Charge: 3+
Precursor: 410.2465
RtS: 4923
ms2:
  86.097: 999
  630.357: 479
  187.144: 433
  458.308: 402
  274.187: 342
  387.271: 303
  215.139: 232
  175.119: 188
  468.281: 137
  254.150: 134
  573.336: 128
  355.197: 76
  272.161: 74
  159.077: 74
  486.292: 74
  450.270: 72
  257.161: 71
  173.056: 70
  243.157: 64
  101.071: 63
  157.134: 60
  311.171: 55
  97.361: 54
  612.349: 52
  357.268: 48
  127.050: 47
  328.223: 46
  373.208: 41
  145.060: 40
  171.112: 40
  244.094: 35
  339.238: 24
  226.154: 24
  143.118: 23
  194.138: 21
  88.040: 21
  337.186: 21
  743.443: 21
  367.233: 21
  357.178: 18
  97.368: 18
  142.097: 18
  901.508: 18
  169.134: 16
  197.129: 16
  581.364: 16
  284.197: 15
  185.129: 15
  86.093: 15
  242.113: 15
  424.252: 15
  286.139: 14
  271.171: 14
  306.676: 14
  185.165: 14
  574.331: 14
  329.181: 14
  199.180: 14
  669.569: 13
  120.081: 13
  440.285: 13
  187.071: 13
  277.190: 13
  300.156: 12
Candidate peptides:
  TLLGTIGDAIVR 99%
PTMs: none | Elemental formula: C54H97N15O17 | Calculated monoisotopic mass: 1227.7187 Da | Error: -0.8 ppm | Explained intensity: 86% | Cleavages seen: 9 of 11 | From protein: Amino acid/amide ABC transporter ATP-binding protein 1, HAAT family (Pden_3931, A1B903) | Residues: 192-203 | Order not fixed by the main ion series: T1-L2, G4-T5
Explained peaks: 86.10: imm(L/I), 88.04: imm(D), 143.12: int. LG-CO, 145.06: int. GD-CO, 157.13: int. AI-CO, 159.08: int. GT, 171.11: int. LG, 173.06: int. GD, 175.12: y1+, 185.13: int. AI, 187.07: int. DA, 187.14: a2+, 194.14: y3++, 197.13: b2-H2O+, 215.14: b2+, 244.09: int. GDA, 254.15: int. LGT-H2O, 257.16: y2-NH3+, 272.16: int. LGT, 274.19: y2+, 284.20: int. LLG, 286.14: int. IGD, 300.16: int. DAI, 306.68: y6-H2O++, 328.22: b3+, 329.18: int. GTIG, 357.18: int. IGDA, 367.23: b4-H2O+, 387.27: y3+, 458.31: y4+, 468.28: b5-H2O+, 486.29: b5+, 573.34: y5+, 581.36: b6-H2O+, 612.35: y6-H2O+, 630.36: y6+, 743.44: y7+, 901.51: y9+

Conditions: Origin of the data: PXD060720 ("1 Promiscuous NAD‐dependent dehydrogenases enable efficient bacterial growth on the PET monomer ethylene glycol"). This sample is of Paracoccus denitrificans SD1 origin. The sample: material: cells. Proteolytic enzyme: trypsin. The spectra come from Orbitrap Exploris 480, and fragmentation was by HCD.